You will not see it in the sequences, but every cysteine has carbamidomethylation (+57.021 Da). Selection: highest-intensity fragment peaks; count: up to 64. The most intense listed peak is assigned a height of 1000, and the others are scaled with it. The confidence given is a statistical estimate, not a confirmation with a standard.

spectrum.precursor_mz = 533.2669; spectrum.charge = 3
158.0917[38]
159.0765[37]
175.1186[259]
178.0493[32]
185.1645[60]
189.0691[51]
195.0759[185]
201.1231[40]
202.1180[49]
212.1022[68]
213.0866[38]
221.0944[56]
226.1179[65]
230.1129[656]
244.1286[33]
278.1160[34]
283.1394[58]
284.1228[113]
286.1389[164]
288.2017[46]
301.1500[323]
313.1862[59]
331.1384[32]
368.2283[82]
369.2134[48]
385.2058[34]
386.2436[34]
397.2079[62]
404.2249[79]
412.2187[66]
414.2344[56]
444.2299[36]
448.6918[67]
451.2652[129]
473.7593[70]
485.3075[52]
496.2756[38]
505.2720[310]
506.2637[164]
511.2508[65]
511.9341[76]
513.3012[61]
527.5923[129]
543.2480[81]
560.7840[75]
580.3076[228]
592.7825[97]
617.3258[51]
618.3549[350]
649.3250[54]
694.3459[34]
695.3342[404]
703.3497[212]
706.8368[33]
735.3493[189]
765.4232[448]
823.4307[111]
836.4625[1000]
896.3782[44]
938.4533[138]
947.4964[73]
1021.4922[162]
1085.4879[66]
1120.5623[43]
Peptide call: KGDIVM(+15.99)DKDEYIR (near certain, 99%)
Modifications: oxidation on M6
Calculated monoisotopic mass: 1596.7818 Da
Precursor mass error: -1.8 ppm
Intensity explained: 46%
Bonds covered: 12 of 12
Taxon: Ruegeria pomeroyi
Measured neutral mass: 1596.779 Da
Order not fixed by the main ion series: none
Assigned peaks:
y1-NH3	158.0917
y1	175.1186
b3-H2O	283.1394
b3-NH3	284.1228
internal GDI	286.1389
y2	288.2017
b3	301.1500
internal GDIV	385.2058
b4-NH3	397.2079
y6++	412.2187
b4	414.2344
y3	451.2652
a5	485.3075
b5-NH3	496.2756
y8-CH4SO++	511.2508
prec-CH4SO+++	511.9341
b5	513.3012
prec-NH3+++	527.5923
y8++	543.2480
y9-CH4SO++	560.7840
y4	580.3076
y9++	592.7825
y10-CH4SO++	617.3258
y10++	649.3250
y5	695.3342
y12-CH4SO++	703.3497
y11++	706.8368
y12++	735.3493
y6	823.4307
y7	938.4533
y8-CH4SO	1021.4922
y8	1085.4879
y9-CH4SO	1120.5623
Probably mixed in: TQAFITTQR, charge 2, m/z 533.29; its peaks: b2 230.1129, y3 404.2249, y4 505.2720, y5 618.3549, y6 765.4232, y7 836.4625

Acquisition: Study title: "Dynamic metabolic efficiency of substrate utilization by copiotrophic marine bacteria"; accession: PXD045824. The study's record names Alteromonas macleodii and Ruegeria pomeroyi DSS-3. Sample details: strain: DSS-3; material: cells; medium: acetate. Cleaved with trypsin. Instrument used: Orbitrap Fusion.